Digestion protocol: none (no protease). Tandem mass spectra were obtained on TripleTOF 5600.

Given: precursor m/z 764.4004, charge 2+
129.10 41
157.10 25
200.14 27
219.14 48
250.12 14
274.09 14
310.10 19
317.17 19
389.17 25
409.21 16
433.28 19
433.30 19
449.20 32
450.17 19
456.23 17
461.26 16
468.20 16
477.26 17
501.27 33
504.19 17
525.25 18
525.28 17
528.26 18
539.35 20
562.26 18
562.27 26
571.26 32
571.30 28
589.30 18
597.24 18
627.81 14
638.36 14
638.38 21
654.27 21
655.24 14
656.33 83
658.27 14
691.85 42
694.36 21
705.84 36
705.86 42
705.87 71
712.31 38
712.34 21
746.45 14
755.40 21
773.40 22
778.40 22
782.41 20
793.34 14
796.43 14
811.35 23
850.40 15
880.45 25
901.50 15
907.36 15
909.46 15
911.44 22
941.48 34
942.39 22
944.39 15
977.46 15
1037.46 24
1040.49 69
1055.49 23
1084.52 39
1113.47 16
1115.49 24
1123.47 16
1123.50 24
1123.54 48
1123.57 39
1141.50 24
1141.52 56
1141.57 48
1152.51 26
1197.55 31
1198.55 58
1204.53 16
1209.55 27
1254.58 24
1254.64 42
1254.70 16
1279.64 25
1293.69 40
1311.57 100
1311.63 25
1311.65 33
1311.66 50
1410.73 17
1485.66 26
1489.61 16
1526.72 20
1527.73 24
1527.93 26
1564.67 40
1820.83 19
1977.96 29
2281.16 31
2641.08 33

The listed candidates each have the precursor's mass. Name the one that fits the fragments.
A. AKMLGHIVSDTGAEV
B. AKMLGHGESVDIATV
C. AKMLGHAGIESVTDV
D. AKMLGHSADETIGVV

It's D: AKMLGHSADETIGVV. A count of matched b and y ions gives 6 for A, 9 for B, 6 for C and 16 for D.

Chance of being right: 0.99
Fragment annotation: b_2 (200.14), b_9(2+) (456.23), b_5 (501.27), b_11-H2O(2+) (562.26), b_11(2+) (571.26), b_12(2+) (627.81), b_6 (638.36), b_13(2+) (656.33), b_14(2+) (705.86), precursor-H2O(2+) (755.40), b_8-H2O (778.40), b_8 (796.43), b_9 (911.44), b_10 (1040.49), y_11 (1084.52), b_11-H2O (1123.54), b_11 (1141.52), b_12 (1254.64), b_13 (1311.63), b_14 (1410.73)